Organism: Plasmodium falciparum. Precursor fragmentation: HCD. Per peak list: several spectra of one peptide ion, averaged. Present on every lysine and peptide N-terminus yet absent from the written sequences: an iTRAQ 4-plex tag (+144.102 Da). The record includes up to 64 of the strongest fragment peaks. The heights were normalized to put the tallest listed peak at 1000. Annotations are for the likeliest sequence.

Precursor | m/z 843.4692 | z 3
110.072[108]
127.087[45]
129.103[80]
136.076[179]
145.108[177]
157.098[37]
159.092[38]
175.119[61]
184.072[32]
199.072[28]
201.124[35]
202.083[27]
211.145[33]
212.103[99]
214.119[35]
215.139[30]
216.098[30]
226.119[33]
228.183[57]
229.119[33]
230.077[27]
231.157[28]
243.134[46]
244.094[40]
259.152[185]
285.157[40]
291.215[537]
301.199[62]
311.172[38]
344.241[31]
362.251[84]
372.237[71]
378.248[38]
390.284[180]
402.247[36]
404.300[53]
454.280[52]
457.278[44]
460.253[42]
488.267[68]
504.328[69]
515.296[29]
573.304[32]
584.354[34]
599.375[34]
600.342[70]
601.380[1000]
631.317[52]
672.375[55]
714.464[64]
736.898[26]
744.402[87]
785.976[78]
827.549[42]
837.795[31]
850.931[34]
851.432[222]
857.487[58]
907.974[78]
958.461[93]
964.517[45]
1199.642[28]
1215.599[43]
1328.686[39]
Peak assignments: 145.108 intact tag | 201.124 internal-ID-CO | 202.083 internal-ND-CO | 211.145 internal-IP | 212.103 internal-PN | 214.119 internal-NV | 215.139 internal-LE-CO | 216.098 internal-EN-CO | 229.119 internal-ID | 230.077 internal-ND | 231.157 a1 | 243.134 internal-LE | 244.094 internal-EN | 259.152 b1 | 291.215 y1 | 311.172 internal-PNV | 344.241 a2 | 372.237 b2 | 390.284 y2 | 402.247 internal-KE | 504.328 y3 | 584.354 y4-NH3 | 601.380 y4 | 631.317 internal-KEND | 672.375 b9^2+ | 714.464 y5 | 736.898 b10^2+ | 785.976 y11^2+ | 827.549 y6 | 837.795 prec-NH3^3+ | 851.432 b12^2+ | 907.974 b13^2+ | 958.461 b7 | 964.517 b14^2+
Leading candidate: NIDLENDIKENDLIPNVK
Reliability: confident, 99%
PTMs: only the fixed ones; Formula: C102[13C]9H186N27[15N]3O36; Theoretical neutral mass: 2527.3859 Da; Stretches of unproven order: D3-D7, I8-K9, N11-D12